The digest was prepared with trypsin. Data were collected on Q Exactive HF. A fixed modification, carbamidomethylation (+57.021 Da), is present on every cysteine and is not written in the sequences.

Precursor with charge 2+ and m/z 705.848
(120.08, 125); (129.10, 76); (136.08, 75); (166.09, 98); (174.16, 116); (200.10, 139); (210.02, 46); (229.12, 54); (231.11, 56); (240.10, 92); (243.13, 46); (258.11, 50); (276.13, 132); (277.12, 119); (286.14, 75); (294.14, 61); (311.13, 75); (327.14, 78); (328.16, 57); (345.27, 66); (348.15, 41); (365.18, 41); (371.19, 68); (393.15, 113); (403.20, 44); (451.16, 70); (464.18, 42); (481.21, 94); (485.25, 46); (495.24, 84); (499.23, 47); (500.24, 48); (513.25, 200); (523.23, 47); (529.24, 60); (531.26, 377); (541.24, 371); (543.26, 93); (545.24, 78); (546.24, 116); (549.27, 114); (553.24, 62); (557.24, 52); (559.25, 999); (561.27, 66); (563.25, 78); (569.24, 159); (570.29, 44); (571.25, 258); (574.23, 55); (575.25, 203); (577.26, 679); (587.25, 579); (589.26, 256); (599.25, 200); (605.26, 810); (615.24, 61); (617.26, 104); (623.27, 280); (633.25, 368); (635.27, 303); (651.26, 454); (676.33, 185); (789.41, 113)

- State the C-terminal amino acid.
  Phenylalanine, written F.

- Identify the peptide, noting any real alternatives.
  IDGYQVLEQAQF
P(correct): 0.99

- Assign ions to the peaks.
  166.09 [y(1)], 294.14 [y(2)], 365.18 [y(3)], 229.12 [b(2)], 286.14 [b(3)], 577.26 [b(5)], 676.33 [b(6)], 789.41 [b(7)], 276.13 [y(2)-H2O], 277.12 [y(2)-NH3], 348.15 [y(3)-NH3], 605.26 [y(5)-NH3], 559.25 [b(5)-H2O], 549.27 [a(5)], 328.16 [QAQ internal], 371.19 [LEQ internal], 464.18 [DGYQ internal], 120.08 [imm. F], 136.08 [imm. Y]

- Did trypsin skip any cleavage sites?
  The peptide contains none.

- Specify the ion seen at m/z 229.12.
  mz=229.12; ion=b(2); description=the first 2 residues (ID), charge 1+